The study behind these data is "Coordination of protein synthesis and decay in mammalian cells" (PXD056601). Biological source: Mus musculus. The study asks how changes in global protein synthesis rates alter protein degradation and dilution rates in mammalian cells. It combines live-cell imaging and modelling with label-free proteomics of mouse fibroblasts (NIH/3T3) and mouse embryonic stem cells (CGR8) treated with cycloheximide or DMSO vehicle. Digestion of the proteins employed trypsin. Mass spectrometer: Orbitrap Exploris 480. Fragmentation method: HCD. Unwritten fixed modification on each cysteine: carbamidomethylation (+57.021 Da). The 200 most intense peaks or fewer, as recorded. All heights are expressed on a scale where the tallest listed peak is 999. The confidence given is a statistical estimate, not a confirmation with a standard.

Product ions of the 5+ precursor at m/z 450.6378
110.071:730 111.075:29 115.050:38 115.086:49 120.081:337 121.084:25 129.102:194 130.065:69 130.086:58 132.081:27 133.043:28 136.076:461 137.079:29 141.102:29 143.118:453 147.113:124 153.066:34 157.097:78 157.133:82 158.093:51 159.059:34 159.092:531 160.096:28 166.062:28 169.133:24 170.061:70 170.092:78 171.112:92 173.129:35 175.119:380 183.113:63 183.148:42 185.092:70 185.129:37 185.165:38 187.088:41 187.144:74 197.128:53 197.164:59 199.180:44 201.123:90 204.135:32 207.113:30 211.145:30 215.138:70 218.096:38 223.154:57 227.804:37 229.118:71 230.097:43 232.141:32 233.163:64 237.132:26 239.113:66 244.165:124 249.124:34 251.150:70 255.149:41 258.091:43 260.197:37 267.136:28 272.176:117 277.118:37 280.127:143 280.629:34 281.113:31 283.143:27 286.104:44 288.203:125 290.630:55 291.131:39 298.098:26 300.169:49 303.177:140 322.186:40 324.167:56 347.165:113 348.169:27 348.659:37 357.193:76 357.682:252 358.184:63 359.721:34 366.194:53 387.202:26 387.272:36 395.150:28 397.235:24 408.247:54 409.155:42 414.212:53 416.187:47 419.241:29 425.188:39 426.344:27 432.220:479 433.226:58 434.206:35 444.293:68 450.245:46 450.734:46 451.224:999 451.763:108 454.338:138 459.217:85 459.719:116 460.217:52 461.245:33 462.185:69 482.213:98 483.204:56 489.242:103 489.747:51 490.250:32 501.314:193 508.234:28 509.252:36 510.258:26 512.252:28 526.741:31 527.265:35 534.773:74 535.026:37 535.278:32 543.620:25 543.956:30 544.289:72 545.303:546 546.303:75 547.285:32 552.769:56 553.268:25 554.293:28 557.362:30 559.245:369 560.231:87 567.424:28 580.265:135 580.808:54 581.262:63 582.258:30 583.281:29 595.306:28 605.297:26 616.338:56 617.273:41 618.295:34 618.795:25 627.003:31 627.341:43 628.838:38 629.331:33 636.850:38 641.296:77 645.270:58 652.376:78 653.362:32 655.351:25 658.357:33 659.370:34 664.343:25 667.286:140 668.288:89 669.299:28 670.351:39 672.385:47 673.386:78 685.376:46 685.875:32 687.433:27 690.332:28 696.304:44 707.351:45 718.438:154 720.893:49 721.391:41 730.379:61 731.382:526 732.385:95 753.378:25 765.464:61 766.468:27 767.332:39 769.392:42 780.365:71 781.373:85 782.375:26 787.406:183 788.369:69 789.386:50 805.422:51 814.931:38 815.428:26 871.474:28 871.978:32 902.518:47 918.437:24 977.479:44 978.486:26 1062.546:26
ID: LPCHLAVRPLDPLAHPDGDR, strong
Molecular formula: C98H157N31O28S | Theoretical neutral mass: 2248.1535 Da | Precursor mass error: -0.4 ppm | Matched intensity: 17% | Backbone bonds with an ion: 11 of 19 | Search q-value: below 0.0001 | Source protein: Protein FAM185A (Fam185a, Q7TPD2) | Residues: 67-86 | Protein's organism: Mus musculus
Annotated peaks: y1 +R 175.119; y3 +GD 347.165; y5 +PD 559.245; y5^2 280.127; y6 +H 696.304; y6^2 348.659; y7 +A 767.332; y9 +PL 977.479; y9^2 489.242; y15^2 814.931; y15^3 543.620; y16^2 +L 871.474; y17^3 +H 627.003; b2 +LP 211.145; b4 +CH 508.234; b11^2 636.850; b12^2 +P 685.376; y1-17 158.093; a2 183.148; imm(H) 110.071; imm(C(cam)) 133.043; imm(H) 13C 111.075; y5^2 13C 280.629; y3 13C 348.169; y9^2 13C 489.747; y9^2 13C2 490.250; y15^3 13C 543.956; y17^3 13C 627.341; b12^2 13C 685.875; y15^2 13C 815.428; y16^2 13C 871.978; y9 13C 978.486